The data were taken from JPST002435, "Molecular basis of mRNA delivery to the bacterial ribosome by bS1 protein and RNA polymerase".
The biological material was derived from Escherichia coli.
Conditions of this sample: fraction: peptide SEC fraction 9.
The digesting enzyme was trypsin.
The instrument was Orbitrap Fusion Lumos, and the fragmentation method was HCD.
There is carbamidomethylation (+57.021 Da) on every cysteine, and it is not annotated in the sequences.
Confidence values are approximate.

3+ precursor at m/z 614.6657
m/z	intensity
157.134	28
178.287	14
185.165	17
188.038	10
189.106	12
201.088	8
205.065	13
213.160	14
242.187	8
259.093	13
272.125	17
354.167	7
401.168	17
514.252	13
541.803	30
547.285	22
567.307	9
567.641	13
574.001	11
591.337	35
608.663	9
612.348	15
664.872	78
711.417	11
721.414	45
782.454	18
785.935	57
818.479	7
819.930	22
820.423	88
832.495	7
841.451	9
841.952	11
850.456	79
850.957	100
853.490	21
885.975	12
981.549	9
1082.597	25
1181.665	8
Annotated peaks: 612.348 is y5, 711.417 is y6 +V, 782.454 is y7 +A, 853.490 is y8 +A, 981.549 is y9 +Q, 1082.597 is y10 +T, 541.803 is y10²⁺, 1181.665 is y11 +V, 591.337 is y11²⁺, 664.872 is y12²⁺ +F, 721.414 is y13²⁺ +L, 785.935 is y14²⁺ +E, 850.456 is y15²⁺ +E, 567.307 is y15³⁺, 885.975 is y16²⁺ +A, 272.125 is b3 +AAE, 401.168 is b4 +E, 514.252 is b5 +L, 242.187 is y2-H2O, 841.451 is y15-H2O²⁺, 608.663 is precursor-H2O³⁺, 201.088 is int(AE), 259.093 is int(EE), 567.641 is y15³⁺ 13C, 841.952 is y15-H2O²⁺ 13C, 850.957 is y15²⁺ 13C
Best candidate: AAEELFVTQAAVSHQIK (prob. 99%)
Chemical formula: C82H132N22O26
Bonds covered: 12 of 16
From protein: Glycine cleavage system transcriptional activator (gcvA, P0A9F8)
Location: 26-42
Measured neutral mass: 1840.975 Da